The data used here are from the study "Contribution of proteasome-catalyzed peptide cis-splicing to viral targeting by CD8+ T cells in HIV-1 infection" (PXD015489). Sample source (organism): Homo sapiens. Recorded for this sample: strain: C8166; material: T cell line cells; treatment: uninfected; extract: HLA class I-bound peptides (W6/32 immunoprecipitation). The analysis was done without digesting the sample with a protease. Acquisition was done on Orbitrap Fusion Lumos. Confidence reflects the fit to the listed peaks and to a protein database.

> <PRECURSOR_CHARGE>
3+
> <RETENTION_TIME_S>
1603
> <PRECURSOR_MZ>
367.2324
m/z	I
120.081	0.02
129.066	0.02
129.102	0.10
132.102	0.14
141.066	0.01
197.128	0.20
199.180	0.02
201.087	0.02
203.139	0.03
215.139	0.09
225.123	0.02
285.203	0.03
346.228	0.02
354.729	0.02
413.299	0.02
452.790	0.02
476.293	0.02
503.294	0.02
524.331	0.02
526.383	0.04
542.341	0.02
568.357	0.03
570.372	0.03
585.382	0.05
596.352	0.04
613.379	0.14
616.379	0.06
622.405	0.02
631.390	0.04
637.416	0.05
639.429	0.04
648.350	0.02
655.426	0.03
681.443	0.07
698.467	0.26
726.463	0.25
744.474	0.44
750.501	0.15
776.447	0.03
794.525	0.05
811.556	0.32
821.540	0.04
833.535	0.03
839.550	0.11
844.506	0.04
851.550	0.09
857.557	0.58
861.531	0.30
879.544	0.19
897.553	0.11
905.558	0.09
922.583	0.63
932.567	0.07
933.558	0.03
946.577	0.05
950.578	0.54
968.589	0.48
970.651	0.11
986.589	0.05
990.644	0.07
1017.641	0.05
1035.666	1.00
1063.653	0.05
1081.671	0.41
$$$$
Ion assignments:
| m/z | ion |
|---|---|
| 132.102 | y1 |
| 203.139 | y2 |
| 616.379 | y5 |
| 744.474 | y6 |
| 857.557 | y7 |
| 970.651 | y8 |
| 897.553 | b7 |
| 968.589 | b8 |
| 726.463 | y6-H2O |
| 839.550 | y7-H2O |
| 225.123 | b2-H2O |
| 622.405 | b5-H2O |
| 750.501 | b6-H2O |
| 879.544 | b7-H2O |
| 950.578 | b8-H2O |
| 215.139 | a2 |
| 201.087 | int. EA |
| 285.203 | int. KR |
| 413.299 | int. KRK |
| 526.383 | int. LKRK |
| 542.341 | int. KRKE |
Shortlist:
1) ELLKRKEAL 99%
PTMs: none | Elemental formula: C49H90N14O14 | Share of listed intensity explained: 42% | Bond coverage: 6 of 8 | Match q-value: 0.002 | Protein: Actin filament-associated protein 1 (AFAP1, Q8N556) | Species: Homo sapiens | Neutral mass: 1098.675 Da